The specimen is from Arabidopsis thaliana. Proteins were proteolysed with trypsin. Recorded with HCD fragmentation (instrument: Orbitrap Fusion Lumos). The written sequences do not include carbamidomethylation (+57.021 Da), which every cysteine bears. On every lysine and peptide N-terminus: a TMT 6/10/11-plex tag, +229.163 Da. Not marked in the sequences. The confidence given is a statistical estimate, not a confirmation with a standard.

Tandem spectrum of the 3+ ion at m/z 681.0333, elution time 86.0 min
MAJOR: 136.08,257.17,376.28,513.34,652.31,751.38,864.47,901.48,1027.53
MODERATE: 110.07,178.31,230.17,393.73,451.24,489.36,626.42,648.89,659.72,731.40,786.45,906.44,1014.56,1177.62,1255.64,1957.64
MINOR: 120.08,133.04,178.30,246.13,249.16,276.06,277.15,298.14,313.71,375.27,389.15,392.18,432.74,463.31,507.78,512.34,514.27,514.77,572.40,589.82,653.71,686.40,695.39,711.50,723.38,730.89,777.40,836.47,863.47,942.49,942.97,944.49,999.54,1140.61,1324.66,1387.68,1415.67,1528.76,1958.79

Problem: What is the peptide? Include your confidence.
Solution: GYSDVLYLDCLHK, probability 99%

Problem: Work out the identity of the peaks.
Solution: {"376.28": "y1", "513.34": "y2", "257.17": "y2++", "626.42": "y3", "313.71": "y3++", "786.45": "y4", "393.73": "y4++", "901.48": "y5", "451.24": "y5++", "1014.56": "y6", "507.78": "y6++", "1177.62": "y7", "695.39": "y9++", "652.31": "b4", "751.38": "b5", "864.47": "b6", "1027.53": "b7", "1140.61": "b8", "1255.64": "b9", "1415.67": "b10", "1528.76": "b11", "836.47": "a6", "999.54": "a7", "1387.68": "a10", "249.16": "internal-LY-CO", "276.06": "internal-DC", "277.15": "internal-LY", "389.15": "internal-LDC", "392.18": "internal-YLD", "110.07": "imm(H)", "133.04": "imm(C(cam))", "136.08": "imm(Y)", "230.17": "intact tag"}

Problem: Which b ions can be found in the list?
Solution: b4, b5, b6, b7, b8, b9, b10 and b11.

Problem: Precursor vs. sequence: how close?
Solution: m/z calculated: 681.0325. Resulting error: +1.2 ppm.

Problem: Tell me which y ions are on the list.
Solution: y1, y2, y3, y4, y5, y6, y7 and y9.

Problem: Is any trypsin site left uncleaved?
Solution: None were missed.